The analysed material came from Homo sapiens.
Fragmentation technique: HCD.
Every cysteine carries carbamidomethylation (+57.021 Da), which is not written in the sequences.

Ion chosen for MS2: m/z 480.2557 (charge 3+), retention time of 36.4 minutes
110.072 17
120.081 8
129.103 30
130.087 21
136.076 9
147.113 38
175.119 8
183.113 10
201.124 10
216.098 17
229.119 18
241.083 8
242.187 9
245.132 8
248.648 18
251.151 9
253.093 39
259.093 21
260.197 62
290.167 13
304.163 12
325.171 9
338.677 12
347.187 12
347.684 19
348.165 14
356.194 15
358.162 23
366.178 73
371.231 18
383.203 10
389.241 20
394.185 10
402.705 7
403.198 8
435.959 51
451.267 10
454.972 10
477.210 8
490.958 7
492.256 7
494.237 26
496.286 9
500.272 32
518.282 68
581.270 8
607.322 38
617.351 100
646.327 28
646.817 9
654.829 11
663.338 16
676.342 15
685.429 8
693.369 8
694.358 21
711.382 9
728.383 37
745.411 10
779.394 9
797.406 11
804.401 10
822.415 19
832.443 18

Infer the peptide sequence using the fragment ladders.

The precursor ion (m/z 480.2557, charge 3+) has a neutral mass of 1437.745 Da.

y ladder (C-terminus first), start = water + proton (19.018):
y1 147.113: +128.095 = K
y2 260.197: +113.084 = L/I
y3 389.241: +129.044 = E
y4 518.282: +129.041 = E
y5 617.351: +99.069 = V
y6 745.411: +128.060 = Q
y7 832.443: +87.032 = S
From the last y ion to the intact peptide (MH+): 606.31 = a gap of unknown composition

Take a proton (1.007) as the start and read the b series from the N-terminus:
b2 229.119: +228.112 = possibly D + L/I, or E + V, or M + P
b3 366.178: +137.059 = H
b5 607.322: +241.144 = possibly L/I + Q
b6 694.358: +87.036 = S
b7 822.415: +128.057 = Q

Putting the steps together: <gap 228.112>H<gap 241.144>SQVEELK. This is not a full sequence. L = Leu or Ile.

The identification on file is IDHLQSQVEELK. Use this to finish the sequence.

ID weighs 228.111, for the gap of 228.112.
LQ weighs 241.143, for the gap of 241.144.
The peptide's calculated mass is 1437.746 Da.

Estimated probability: 0.98
Assigned peaks: imm H at 110.072, y1-H2O at 129.103, y1-NH3 at 130.087, y1 at 147.113, a2 at 201.124, int(QS) at 216.098, b2 at 229.119, int(EE-H2O) at 241.083, y2-H2O at 242.187, int(HL) at 251.151, int(DH) at 253.093, int(EE) at 259.093, y2 at 260.197, b5^2 at 304.163, b6-H2O^2 at 338.677, b6^2 at 347.684, b3-H2O at 348.165, int(VEE) at 358.162, b3 at 366.178, y3-H2O at 371.231, y3 at 389.241, b7-H2O^2 at 402.705, b7-NH3^2 at 403.198, int(DHLQ) at 494.237, y4-H2O at 500.272, y4 at 518.282, b5 at 607.322, y5 at 617.351, y11-NH3^2 at 654.829, y11^2 at 663.338, b6-H2O at 676.342, b6 at 694.358, y6-NH3 at 728.383, y6 at 745.411, b7-H2O at 804.401, b7 at 822.415, y7 at 832.443